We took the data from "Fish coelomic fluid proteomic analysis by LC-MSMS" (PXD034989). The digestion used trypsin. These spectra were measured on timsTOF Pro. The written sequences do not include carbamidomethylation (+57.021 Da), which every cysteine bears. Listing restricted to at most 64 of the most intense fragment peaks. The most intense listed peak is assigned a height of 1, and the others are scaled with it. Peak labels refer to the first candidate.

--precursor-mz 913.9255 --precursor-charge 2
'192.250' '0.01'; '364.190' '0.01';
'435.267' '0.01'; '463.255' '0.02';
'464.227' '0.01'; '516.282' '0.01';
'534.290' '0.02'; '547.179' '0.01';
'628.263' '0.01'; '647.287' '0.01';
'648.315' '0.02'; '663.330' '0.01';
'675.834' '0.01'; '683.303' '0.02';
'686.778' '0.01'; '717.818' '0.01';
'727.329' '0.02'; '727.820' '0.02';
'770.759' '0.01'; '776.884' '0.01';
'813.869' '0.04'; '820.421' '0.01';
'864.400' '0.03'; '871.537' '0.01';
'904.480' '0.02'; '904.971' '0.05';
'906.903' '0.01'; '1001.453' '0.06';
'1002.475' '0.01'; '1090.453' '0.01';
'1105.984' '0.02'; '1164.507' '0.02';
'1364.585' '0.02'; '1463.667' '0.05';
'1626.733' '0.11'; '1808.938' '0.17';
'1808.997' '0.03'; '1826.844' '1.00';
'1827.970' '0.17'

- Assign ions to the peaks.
    648.315 y6
  864.400 y8
  1001.453 y9
  1164.507 y10
  647.287 y11^2+
  1364.585 y12
  1463.667 y13
  1626.733 y14
  813.869 y14^2+
  364.190 b3
  463.255 b4
  534.290 b5
  663.330 b6
  516.282 b5-H2O
  717.818 b13-H2O^2+
  1826.844 prec

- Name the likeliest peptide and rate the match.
  SLYVAEYHSESGEEVK 0.99

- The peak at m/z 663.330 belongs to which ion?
  The signal at m/z 663.330 corresponds to b6, namely the first 6 residues (SLYVAE), charge 1+.

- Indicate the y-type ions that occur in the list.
  y6, y8, y9, y10, y11, y12, y13 and y14.

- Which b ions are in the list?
  b3, b4, b5 and b6.

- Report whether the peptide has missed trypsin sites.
  No missed cleavages.